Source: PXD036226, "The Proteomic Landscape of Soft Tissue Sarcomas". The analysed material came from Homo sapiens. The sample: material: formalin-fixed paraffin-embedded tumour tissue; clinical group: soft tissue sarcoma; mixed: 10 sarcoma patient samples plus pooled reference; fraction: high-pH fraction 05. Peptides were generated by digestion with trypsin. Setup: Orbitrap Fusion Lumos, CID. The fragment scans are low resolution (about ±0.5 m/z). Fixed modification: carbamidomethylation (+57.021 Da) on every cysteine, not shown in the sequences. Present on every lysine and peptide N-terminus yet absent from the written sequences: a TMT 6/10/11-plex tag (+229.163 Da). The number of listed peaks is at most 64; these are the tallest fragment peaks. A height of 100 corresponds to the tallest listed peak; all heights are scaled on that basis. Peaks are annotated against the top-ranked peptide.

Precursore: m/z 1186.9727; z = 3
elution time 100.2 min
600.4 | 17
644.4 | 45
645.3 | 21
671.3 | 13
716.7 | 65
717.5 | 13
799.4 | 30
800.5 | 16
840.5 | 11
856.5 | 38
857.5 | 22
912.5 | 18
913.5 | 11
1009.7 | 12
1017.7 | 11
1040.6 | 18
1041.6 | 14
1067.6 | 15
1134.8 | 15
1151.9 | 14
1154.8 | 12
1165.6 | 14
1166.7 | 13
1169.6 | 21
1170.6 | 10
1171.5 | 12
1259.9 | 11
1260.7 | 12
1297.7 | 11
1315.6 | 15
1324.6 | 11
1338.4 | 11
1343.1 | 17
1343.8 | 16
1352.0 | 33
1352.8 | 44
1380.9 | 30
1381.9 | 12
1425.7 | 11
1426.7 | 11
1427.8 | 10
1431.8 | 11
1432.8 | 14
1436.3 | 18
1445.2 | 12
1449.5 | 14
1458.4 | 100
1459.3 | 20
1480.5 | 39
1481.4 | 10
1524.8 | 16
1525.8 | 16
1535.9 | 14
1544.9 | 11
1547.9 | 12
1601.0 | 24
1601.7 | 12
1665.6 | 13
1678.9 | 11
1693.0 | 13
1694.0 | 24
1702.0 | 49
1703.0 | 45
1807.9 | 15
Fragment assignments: none made
Best match: not identified